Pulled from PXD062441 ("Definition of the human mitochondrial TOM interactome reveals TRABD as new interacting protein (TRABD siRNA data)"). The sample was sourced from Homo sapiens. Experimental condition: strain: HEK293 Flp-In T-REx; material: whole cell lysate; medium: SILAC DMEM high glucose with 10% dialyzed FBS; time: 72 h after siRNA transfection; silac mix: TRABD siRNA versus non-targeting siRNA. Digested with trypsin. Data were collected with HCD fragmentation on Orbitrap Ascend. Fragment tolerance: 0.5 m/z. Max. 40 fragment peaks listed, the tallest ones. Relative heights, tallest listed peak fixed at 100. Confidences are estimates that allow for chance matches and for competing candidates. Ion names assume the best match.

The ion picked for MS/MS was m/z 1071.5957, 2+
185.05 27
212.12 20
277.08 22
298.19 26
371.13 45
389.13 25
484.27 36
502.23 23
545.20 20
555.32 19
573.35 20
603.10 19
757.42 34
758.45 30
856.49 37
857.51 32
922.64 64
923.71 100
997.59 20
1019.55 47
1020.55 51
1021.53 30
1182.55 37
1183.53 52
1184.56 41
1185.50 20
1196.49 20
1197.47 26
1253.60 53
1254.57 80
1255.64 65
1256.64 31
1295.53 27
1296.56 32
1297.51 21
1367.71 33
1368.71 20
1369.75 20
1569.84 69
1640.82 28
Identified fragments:
y9	997.59
y15	1569.84
y16	1640.82
b3	389.13
b4	502.23
b3-18	371.13
b4-18	484.27
a5	545.20
b5-18 or y5-18	555.32
y5 or b5	573.35
Match: (cam)-VMTIAPGLFGTPLLTSLPEK
Estimated probability: 0.35
Also possible: another sequence or form, probability 0.65